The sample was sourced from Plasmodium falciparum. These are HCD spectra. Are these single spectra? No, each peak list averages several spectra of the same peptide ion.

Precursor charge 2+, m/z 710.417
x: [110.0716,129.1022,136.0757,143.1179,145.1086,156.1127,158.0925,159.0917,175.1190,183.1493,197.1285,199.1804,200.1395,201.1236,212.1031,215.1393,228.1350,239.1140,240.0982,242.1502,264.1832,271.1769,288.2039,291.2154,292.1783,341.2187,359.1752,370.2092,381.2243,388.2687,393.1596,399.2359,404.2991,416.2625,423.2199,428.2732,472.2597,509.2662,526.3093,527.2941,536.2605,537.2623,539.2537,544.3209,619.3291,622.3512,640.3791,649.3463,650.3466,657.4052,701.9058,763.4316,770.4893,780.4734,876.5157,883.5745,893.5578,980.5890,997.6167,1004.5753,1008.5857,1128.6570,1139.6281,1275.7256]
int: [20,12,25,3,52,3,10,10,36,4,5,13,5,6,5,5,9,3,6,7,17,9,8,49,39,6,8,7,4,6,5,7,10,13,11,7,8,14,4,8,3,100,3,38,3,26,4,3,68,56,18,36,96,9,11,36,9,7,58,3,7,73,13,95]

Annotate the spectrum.
tag ion = 145.1086 | y1-17 = 158.0925 | y1 = 175.1190 | NI-28 internal = 200.1395 | NI internal = 228.1350 | IQ internal = 242.1502 | a1 = 264.1832 | y2-17 = 271.1769 | y2 = 288.2039 | b1 = 292.1783 | NIL internal = 341.2187 | MNI internal = 359.1752 | IQQ internal = 370.2092 | y3-17 = 399.2359 | y3 = 416.2625 | b2 = 423.2199 | MNIL internal = 472.2597 | a3 = 509.2662 | y4-18 = 526.3093 | y4-17 = 527.2941 | b3 = 537.2623 | y4 = 544.3209 | a4 = 622.3512 | y5-17 = 640.3791 | b4 = 650.3466 | y5 = 657.4052 | parent-17^2 = 701.9058 | b5 = 763.4316 | y6 = 770.4893 | b6 = 876.5157 | y7 = 883.5745 | y8-17 = 980.5890 | y8 = 997.6167 | b7 = 1004.5753 | y9 = 1128.6570

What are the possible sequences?
[+144.1021]-FMNILIQQLR
Probability: 0.99

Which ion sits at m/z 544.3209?
The peak at m/z 544.3209 is assigned to y4, which represents the last 4 residues (QQLR), charge 1+.

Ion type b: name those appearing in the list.
b1, b2, b3, b4, b5, b6 and b7.

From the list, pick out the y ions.
y1, y2, y3, y4, y5, y6, y7, y8 and y9.